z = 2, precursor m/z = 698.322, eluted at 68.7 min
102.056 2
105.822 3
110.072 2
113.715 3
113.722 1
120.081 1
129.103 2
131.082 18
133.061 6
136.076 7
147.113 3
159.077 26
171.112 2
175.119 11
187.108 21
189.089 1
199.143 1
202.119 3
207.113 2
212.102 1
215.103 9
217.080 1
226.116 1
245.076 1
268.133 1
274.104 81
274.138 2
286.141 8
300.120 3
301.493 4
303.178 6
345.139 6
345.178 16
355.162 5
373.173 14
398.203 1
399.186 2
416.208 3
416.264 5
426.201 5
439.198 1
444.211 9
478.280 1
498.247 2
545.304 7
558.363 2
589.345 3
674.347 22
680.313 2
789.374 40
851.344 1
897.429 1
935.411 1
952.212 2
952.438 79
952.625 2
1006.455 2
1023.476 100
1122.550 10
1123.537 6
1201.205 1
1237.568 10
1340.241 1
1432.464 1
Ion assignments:
- y1 +R, 175.12
- y2 +Q, 303.18
- y3 +L, 416.26
- y4 +E, 545.30
- y5 +E, 674.35
- y6 +D, 789.37
- y7 +Y, 952.44
- y8 +A, 1023.48
- y9 +V, 1122.55
- y10 +D, 1237.57
- b2 +SA, 159.08
- b3 +D, 274.10
- b4 +V, 373.17
- b5 +A, 444.21
- b8 +YDE, 851.34
- y7-NH3, 935.41
- y8-NH3, 1006.46
- b4-H2O, 355.16
- b5-H2O, 426.20
- a2, 131.08
- a4, 345.18
- VA internal, 171.11
- DV-CO internal, 187.11
- DV internal, 215.10
- DE-CO internal, 217.08
- DE internal, 245.08
- ADV internal, 286.14
- E immonium, 102.06
- Y immonium, 136.08
Top hit: SADVAYDEELQR - 0.99
PTMs: none; Elemental formula: C58H90N16O24; Theoretical neutral mass: 1394.6314 Da; Bonds covered: 10 of 11; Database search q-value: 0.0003; Protein: Polyprenol dehydrogenase (DHRSX, A0A8V0X591); Residues: 318-329; Taxon: Gallus gallus; Order not fixed by the main ion series: S1-A2

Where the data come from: Sample conditions: organism: Gallus gallus; fraction: high-pH fraction 7. Protein digestion was performed with trypsin. The instrument in this experiment was Q Exactive; ions were fragmented by HCD.